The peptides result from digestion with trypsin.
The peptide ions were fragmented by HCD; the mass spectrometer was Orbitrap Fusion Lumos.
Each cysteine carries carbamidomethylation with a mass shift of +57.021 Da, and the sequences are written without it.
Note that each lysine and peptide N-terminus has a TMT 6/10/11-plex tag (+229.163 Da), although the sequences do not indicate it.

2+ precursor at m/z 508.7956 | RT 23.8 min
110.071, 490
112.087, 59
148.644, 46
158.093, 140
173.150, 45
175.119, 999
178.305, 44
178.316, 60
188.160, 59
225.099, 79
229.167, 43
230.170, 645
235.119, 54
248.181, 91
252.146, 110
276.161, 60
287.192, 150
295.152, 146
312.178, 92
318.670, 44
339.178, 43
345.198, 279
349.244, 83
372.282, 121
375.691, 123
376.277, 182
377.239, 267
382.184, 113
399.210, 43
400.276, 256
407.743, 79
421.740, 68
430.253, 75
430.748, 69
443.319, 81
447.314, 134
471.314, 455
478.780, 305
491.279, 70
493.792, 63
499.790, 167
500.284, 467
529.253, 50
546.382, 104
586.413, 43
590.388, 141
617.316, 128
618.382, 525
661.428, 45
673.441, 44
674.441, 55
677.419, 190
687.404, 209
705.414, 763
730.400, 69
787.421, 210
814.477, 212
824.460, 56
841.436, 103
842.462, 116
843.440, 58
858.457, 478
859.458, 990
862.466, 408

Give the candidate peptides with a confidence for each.
GLAFSHR - 99%

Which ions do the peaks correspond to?
y1: 175.119
y2: 312.178
y3: 399.210
y5: 617.316
y6: 730.400
b1: 287.192
b2: 400.276
b3: 471.314
b4: 618.382
b5: 705.414
b6++: 421.740
y1-NH3: 158.093
y2-NH3: 295.152
y3-NH3: 382.184
y4-NH3: 529.253
b5-H2O: 687.404
b6-H2O: 824.460
a2: 372.282
a3: 443.319
a4: 590.388
a5: 677.419
parent-H2O++: 499.790
parent-NH3++: 500.284
internal SH: 225.099
Imm-H: 110.071
Imm-R-NH3: 112.087
intact tag: 230.170

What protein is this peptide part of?
NADP-dependent malic enzyme 4, chloroplastic (NADP-ME4, Q9CA83), residues 119 to 125 (not unique: other genes encoding it, 2).

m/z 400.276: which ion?
The ion observed at m/z 400.276 is b2. It represents the first 2 residues (GL), charge 1+.